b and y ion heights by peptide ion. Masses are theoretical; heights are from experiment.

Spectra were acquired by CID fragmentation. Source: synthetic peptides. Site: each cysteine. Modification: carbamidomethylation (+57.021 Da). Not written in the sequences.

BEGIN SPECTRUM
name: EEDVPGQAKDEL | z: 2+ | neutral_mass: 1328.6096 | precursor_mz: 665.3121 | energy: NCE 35
* 857.436 = 100 [y8]
* 599.765 = 8 [b11^2+]
* 473.188 = 8 [b4]
* 575.304 = 7 [y5]
* 429.222 = 7 [y8^2+]
* 374.119 = 5 [b3]
* 504.266 = 5 [y4]
* 760.384 = 3 [y7]
* 600.791 = 3 [y11^2+]
* 1071.532 = 3 [y10]
* 956.505 = 2 [y9]
* 755.321 = 2 [b7]
* 826.358 = 1 [b8]
* 1069.480 = 1 [b10]
* 478.756 = 1 [y9^2+]
* 259.092 = 1 [b2]
* 954.453 = 1 [b9]
* 703.362 = 1 [y6]
* 570.241 = 1 [b5]
* 376.171 = 1 [y3]
* 535.243 = 1 [b10^2+]
* 1198.522 = 1 [b11]
* 627.262 = 1 [b6]
* 261.145 = 1 [y2]
* 536.269 = 1 [y10^2+]
* 477.730 = 1 [b9^2+]
* 352.185 = 1 [y6^2+]
* 1200.574 = 1 [y11]
END SPECTRUM

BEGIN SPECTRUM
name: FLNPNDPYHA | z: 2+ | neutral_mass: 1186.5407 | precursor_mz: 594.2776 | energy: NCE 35
* 813.353 = 100 [y7]
* 927.396 = 59 [y8]
* 464.201 = 58 [y8^2+]
* 549.754 = 47 [b9^2+]
* 375.203 = 37 [b3]
* 586.298 = 35 [b5]
* 487.230 = 30 [y4]
* 261.160 = 25 [b2]
* 701.325 = 24 [b6]
* 716.300 = 9 [y6]
* 407.180 = 6 [y7^2+]
* 602.257 = 3 [y5]
* 472.255 = 3 [b4]
* 227.114 = 2 [y2]
* 390.177 = 1 [y3]
* 961.441 = 1 [b8]
* 798.378 = 1 [b7]
* 1040.480 = 1 [y9]
END SPECTRUM

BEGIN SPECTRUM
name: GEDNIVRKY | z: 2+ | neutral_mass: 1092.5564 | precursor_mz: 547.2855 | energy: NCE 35
* 454.253 = 100 [y7^2+]
* 565.346 = 99 [y4]
* 396.740 = 79 [y6^2+]
* 529.225 = 53 [b5]
* 466.277 = 49 [y3]
* 784.395 = 41 [b7]
* 678.430 = 29 [y5]
* 792.473 = 22 [y6]
* 912.490 = 21 [b8]
* 907.500 = 19 [y7]
* 310.176 = 18 [y2]
* 456.749 = 13 [b8^2+]
* 416.141 = 11 [b4]
* 628.294 = 10 [b6]
* 187.071 = 10 [b2]
* 182.081 = 8 [y1]
* 302.098 = 8 [b3]
* 518.775 = 7 [y8^2+]
* 392.701 = 2 [b7^2+]
* 339.719 = 1 [y5^2+]
* 283.176 = 1 [y4^2+]
END SPECTRUM

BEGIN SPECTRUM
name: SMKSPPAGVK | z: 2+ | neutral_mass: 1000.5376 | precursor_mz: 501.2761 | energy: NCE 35
* 655.377 = 100 [y7]
* 568.345 = 67 [y6]
* 392.240 = 67 [y8^2+]
* 434.207 = 27 [b4]
* 783.472 = 26 [y8]
* 347.175 = 10 [b3]
* 855.439 = 8 [b9]
* 457.760 = 5 [y9^2+]
* 246.181 = 5 [y2]
* 756.371 = 3 [b8]
* 219.080 = 3 [b2]
* 471.293 = 3 [y5]
* 374.240 = 2 [y4]
* 303.203 = 1 [y3]
* 428.223 = 1 [b9^2+]
* 284.676 = 1 [y6^2+]
* 699.349 = 1 [b7]
* 531.260 = 1 [b5]
* 147.113 = 1 [y1]
* 378.689 = 1 [b8^2+]
* 628.312 = 1 [b6]
* 328.192 = 1 [y7^2+]
* 266.133 = 1 [b5^2+]
* 914.513 = 1 [y9]
* 236.150 = 1 [y5^2+]
* 350.178 = 1 [b7^2+]
END SPECTRUM

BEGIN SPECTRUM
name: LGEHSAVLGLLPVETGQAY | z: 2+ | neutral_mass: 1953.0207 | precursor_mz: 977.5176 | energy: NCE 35
* 1090.578 = 100 [y10]
* 1090.625 = 100 [b11]
* 864.410 = 91 [y8]
* 864.457 = 91 [b9]
* 886.981 = 24 [b18^2+]
* 807.436 = 14 [b8]
* 694.352 = 11 [b7]
* 1286.747 = 10 [b13]
* 1147.599 = 10 [y11]
* 1260.683 = 9 [y12]
* 1415.789 = 8 [b14]
* 851.462 = 8 [b17^2+]
* 539.246 = 5 [y5]
* 668.289 = 5 [y6]
* 1516.837 = 3 [b15]
* 595.283 = 3 [b6]
* 1517.821 = 2 [y15]
* 920.976 = 2 [y18^2+]
* 708.398 = 2 [b14^2+]
* 1359.752 = 2 [y13]
* 1573.858 = 2 [b16]
* 892.465 = 1 [y17^2+]
* 1187.678 = 1 [b12]
* 767.357 = 1 [y7]
* 594.343 = 1 [b12^2+]
* 438.198 = 1 [y4]
* 787.433 = 1 [b16^2+]
* 381.177 = 1 [y3]
* 827.944 = 1 [y16^2+]
* 524.246 = 1 [b5]
* 489.274 = 1 [b10^2+]
* 437.214 = 1 [b4]
* 758.922 = 1 [b15^2+]
* 1430.789 = 1 [y14]
* 1701.917 = 1 [b17]
* 300.155 = 1 [b3]
* 1654.880 = 1 [y16]
END SPECTRUM

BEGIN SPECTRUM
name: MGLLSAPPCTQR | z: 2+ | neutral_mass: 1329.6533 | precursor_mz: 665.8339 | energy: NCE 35
* 758.361 = 100 [y6]
* 573.307 = 32 [b6]
* 916.431 = 20 [y8]
* 829.398 = 16 [y7]
* 302.153 = 6 [b3]
* 502.269 = 4 [b5]
* 415.203 = 3 [y7^2+]
* 415.237 = 3 [b4]
* 1029.515 = 2 [y9]
* 515.261 = 2 [y9^2+]
* 379.684 = 1 [y6^2+]
* 571.803 = 1 [y10^2+]
* 1156.549 = 1 [b11]
* 404.225 = 1 [y3]
* 661.309 = 1 [y5]
* 600.314 = 1 [y11^2+]
* 927.443 = 1 [b9]
* 303.178 = 1 [y2]
* 564.256 = 1 [y4]
* 1028.490 = 1 [b10]
* 670.359 = 1 [b7]
* 767.412 = 1 [b8]
* 189.069 = 1 [b2]
* 1199.620 = 1 [y11]
* 1142.599 = 1 [y10]
END SPECTRUM